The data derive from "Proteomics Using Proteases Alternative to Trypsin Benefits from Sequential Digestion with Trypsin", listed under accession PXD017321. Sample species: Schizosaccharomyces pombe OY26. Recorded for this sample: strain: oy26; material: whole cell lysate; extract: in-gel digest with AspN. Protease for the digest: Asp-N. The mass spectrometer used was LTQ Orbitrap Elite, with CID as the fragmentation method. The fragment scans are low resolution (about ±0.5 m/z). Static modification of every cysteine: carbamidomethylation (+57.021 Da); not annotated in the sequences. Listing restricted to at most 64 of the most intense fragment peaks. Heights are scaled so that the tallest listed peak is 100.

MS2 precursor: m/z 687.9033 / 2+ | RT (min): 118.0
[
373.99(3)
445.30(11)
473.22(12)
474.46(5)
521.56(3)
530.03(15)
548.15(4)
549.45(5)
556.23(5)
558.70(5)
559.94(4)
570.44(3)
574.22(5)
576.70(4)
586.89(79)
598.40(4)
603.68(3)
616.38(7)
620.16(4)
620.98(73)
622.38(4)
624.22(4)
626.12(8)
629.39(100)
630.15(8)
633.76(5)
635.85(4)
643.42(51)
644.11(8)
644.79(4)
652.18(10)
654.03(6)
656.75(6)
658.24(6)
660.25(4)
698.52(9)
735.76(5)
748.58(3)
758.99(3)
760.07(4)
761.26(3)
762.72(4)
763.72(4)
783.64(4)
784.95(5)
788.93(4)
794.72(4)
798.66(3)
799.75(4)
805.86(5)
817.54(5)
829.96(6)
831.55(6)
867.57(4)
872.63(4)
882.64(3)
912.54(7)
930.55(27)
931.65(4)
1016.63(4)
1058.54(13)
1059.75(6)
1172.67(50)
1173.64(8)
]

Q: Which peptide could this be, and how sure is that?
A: DLLSFQLIKNIA - 0.99

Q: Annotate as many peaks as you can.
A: y4 (445.30) | b9^2+ (530.03) | b10^2+ (586.89) | b11^2+ (643.42) | b7 (817.54) | b8-18 (912.54) | b8 (930.55) | b8 13C (931.65) | y9-17 (1016.63) | b9 (1058.54) | b10 (1172.67) | b10 13C (1173.64)

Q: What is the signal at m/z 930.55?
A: That's b8 at m/z 930.55, in other words the first 8 residues (DLLSFQLI), charge 1+.

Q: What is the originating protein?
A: Splicing factor U2AF 59 kDa subunit (prp2, P36629), residues 335 to 346.

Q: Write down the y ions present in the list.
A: y4.